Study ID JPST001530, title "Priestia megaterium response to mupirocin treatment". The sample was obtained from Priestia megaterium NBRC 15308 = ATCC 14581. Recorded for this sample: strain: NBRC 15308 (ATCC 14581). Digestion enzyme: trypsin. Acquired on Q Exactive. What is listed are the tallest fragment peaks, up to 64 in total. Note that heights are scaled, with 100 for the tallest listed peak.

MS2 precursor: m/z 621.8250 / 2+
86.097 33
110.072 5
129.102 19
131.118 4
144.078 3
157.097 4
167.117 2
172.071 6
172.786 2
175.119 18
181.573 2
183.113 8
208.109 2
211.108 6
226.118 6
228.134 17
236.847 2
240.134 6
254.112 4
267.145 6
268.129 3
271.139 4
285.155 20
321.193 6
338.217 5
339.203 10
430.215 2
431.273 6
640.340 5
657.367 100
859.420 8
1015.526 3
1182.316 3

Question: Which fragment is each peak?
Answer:
175.119 → y1 +R
431.273 → y3 +QK
657.367 → y5 +PE
859.420 → y7 +SD
430.215 → y7 2+
1015.526 → y9 +GV
228.134 → b2 +LN
285.155 → b3 +G
640.340 → y5-NH3
211.108 → b2-NH3
267.145 → b3-H2O
268.129 → b3-NH3
129.102 → int GV-CO
144.078 → int NG-CO
157.097 → int GV
172.071 → int NG
271.139 → int NGV
86.097 → L/I immonium

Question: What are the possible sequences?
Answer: LNGVSDPEQKR 0.99

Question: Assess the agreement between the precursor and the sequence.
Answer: From the calculated m/z, 621.8255, an error of -0.8 ppm follows.